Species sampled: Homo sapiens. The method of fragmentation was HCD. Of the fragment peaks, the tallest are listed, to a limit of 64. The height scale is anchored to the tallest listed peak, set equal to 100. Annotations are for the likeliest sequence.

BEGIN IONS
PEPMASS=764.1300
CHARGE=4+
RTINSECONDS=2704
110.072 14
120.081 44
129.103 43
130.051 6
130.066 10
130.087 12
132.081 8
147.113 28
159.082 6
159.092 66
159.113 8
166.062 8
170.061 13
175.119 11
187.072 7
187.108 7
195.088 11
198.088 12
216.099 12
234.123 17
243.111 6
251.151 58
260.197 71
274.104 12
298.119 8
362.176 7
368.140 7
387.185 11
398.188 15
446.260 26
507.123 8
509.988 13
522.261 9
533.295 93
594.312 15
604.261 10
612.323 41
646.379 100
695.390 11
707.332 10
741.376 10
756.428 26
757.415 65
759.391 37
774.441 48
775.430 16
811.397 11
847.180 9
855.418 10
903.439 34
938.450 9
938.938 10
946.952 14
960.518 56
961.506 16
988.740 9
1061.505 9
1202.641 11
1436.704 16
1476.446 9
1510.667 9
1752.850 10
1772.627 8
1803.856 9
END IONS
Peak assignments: 147.113 = y1; 260.197 = y2; 446.260 = y4; 533.295 = y5; 646.379 = y6; 774.441 = y7; 960.518 = y8; 1436.704 = b13; 1752.850 = b15; 129.103 = y1-18; 130.087 = y1-17; 756.428 = y7-18; 757.415 = y7-17; 187.072 = internal GE; 198.088 = internal SAG-18; 216.099 = internal SAG; 243.111 = internal NQ; 274.104 = internal SGE; 120.081 = imm. F; 159.092 = imm. W
Top hit: [Acetyl]-TFYQDLILSAGQGRC[Carbamidomethyl]VNQWQLSGELK
Confidence: fairly confident
Mods: acetylation on the N-terminus and carbamidomethylation on C15
Calculated mass: 3052.5077 Da
Share of listed intensity explained: 56%
Backbone bonds with an ion: 9 of 25
Species: Homo sapiens